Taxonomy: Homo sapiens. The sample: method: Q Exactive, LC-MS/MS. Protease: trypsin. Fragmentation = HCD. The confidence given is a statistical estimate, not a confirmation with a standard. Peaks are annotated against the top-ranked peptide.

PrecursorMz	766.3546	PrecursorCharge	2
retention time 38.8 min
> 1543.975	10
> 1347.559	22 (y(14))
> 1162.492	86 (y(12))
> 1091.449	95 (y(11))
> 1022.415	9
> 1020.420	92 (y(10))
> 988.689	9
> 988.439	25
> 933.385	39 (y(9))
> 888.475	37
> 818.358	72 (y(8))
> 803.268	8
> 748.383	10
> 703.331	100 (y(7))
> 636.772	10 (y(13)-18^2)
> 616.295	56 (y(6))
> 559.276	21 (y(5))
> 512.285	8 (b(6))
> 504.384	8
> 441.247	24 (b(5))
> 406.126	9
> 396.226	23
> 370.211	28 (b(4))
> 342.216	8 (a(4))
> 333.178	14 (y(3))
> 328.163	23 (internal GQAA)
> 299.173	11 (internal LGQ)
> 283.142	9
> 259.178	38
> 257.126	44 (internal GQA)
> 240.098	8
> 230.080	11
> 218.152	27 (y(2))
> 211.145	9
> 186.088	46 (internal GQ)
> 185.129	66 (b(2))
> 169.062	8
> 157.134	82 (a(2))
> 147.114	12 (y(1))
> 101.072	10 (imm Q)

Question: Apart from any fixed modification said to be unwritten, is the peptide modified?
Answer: Yes, modified as follows: deamidation on N9.

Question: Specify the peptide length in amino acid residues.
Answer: Residue count: 16.

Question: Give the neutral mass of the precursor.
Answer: The expression (m/z − 1.00728) × 2 evaluates to 1530.695 Da.

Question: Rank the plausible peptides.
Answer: ALGQAASDN[+0.9840]SGPEDAK
Est. probability: 99%

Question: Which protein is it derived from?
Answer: BOS complex subunit NOMO1 (NOMO1, Q15155), residues 1196 to 1211; number of other genes with the same peptide: 2.

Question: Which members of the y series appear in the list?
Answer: y1, y2, y3, y5, y6, y7, y8, y9, y10, y11, y12 and y14.

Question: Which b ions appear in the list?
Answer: b2, b4, b5 and b6.